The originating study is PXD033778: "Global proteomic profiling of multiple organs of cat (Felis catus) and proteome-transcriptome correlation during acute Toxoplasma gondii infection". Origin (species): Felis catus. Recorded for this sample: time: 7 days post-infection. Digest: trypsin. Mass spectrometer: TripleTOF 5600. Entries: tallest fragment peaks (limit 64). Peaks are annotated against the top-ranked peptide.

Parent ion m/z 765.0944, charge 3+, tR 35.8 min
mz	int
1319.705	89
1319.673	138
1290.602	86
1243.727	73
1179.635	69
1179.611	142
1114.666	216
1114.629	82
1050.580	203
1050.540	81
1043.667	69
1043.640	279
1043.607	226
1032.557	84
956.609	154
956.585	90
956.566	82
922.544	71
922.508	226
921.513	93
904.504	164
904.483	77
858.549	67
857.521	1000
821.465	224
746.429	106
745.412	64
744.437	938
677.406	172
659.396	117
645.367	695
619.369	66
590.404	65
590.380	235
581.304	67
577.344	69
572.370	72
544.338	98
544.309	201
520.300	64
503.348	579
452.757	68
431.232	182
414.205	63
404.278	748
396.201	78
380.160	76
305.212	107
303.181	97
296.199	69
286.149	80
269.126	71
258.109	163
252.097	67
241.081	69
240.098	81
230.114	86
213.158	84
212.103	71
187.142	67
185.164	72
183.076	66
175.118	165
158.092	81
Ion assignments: 175.12 = y(1) +R, 303.18 = y(2) +Q, 431.23 = y(3) +Q, 645.37 = y(5) +TI, 744.44 = y(6) +V, 857.52 = y(7) +L, 956.59 = y(8) +V, 1043.61 = y(9) +S, 1114.67 = y(10) +A, 404.28 = b(1) +[iTRAQ8plex]-V, 503.35 = b(2) +V, 590.38 = b(3) +S, 677.41 = b(4) +S, 821.47 = b(6) +SG, 922.51 = b(7) +T, 1050.58 = b(8) +Q, 1179.61 = b(9) +E, 158.09 = y(1)-NH3, 286.15 = y(2)-NH3, 414.21 = y(3)-NH3, 572.37 = b(3)-H2O, 659.40 = b(4)-H2O, 746.43 = b(5)-H2O, 904.50 = b(7)-H2O, 1032.56 = b(8)-H2O, 1319.67 = b(11)-H2O, 185.16 = internal-VL-CO, 212.10 = internal-TQ-H2O, 213.16 = internal-VL, 230.11 = internal-TQ, 240.10 = internal-QE-H2O, 258.11 = internal-QE, 305.21 = intact tag
Possible peptides:
#1 [iTRAQ8plex]-VVSSSGTQEASVLVTIQQR (secure, 99%)
PTMs: an iTRAQ 8-plex tag on the N-terminus
Formula: C90[13C]7H169N28[15N]O34
Calculated mass: 2292.2592 Da
Intensity explained: 74%
Bond coverage: 16 of 18
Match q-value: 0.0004
From protein: Heparan sulfate proteoglycan 2 (HSPG2, A0ABI8AJX6)
Organism: Felis catus